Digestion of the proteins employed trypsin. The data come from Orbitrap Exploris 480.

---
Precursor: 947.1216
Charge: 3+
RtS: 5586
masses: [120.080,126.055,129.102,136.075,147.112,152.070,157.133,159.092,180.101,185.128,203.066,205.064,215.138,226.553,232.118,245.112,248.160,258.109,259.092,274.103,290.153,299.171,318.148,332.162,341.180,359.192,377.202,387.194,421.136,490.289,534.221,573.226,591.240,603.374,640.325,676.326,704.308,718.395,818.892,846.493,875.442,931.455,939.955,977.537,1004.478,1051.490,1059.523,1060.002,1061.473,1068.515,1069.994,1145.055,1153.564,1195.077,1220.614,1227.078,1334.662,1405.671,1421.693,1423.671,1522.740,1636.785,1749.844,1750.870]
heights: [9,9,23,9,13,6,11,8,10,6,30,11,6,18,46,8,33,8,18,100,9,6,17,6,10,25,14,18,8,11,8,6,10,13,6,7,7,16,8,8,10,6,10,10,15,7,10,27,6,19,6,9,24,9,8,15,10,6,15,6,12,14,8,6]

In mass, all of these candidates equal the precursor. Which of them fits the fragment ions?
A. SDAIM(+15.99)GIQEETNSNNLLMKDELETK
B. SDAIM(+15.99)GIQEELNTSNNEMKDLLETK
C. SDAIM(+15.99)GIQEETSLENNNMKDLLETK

B.

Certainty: strong, 90%
Fragment ions:
y1 +K	147.112
y2 +T	248.160
y3 +E	377.202
y4 +L	490.289
y5 +L	603.374
y6 +D	718.395
y7 +K	846.493
y8 +M	977.537
y10 +NE	1220.614
y11 +N	1334.662
y12 +S	1421.693
y13 +T	1522.740
y14 +N	1636.785
y14(2+)	818.892
y15 +L	1749.844
y15(2+)	875.442
y16(2+) +E	939.955
y17(2+) +E	1004.478
y18(2+) +Q	1068.515
y20(2+) +GI	1153.564
y21(2+) +M(+15.99)	1227.078
b2 +SD	203.066
b3 +A	274.103
b5 +IM(+15.99)	534.221
b6 +G	591.240
b19(2+)	1061.473
y1-H2O	129.102
y3-H2O	359.192
y3-H2O(2+)	180.101
y16-NH3(2+)	931.455
y18-NH3(2+)	1060.002
y20-NH3(2+)	1145.055
y21-CH4SO(2+)	1195.077
b6-H2O	573.226
b7-CH4SO	640.325
int AI-CO	157.133
int AI	185.128
int M(+15.99)G	205.064
int QE	258.109
int EE	259.092
int GIQ	299.171
int IM(+15.99)G	318.148
int AIM(+15.99)	332.162